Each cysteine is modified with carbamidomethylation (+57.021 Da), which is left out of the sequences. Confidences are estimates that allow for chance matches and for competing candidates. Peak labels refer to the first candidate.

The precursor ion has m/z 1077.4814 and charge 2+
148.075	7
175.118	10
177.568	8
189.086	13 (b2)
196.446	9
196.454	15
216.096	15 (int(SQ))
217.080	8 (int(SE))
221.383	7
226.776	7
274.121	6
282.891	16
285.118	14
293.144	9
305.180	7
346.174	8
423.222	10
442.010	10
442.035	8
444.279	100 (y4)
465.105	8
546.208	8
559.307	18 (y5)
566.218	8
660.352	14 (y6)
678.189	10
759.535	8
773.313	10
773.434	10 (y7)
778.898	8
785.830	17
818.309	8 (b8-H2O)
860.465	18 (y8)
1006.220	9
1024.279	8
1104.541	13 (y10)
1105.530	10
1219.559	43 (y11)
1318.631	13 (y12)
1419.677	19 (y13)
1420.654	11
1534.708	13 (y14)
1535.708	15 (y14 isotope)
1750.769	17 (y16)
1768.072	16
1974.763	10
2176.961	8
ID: TSSQSEDTVDEDSLTDPSLK - very strong, 99%
Modifications: none
Calculated monoisotopic mass: 2152.9495 Da
Share of listed intensity explained: 53%
Cleavages seen: 12 of 19
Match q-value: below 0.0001
Protein's organism: Sparus aurata
Neutral mass: 2152.948 Da

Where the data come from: The sample derives from Sparus aurata. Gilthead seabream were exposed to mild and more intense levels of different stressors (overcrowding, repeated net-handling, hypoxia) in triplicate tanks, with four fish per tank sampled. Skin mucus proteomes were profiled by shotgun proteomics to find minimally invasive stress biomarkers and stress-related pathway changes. Recorded for this sample: material: skin mucus; treatment: repeated net-handling. Proteins were digested with trypsin. MS instrument: Q Exactive.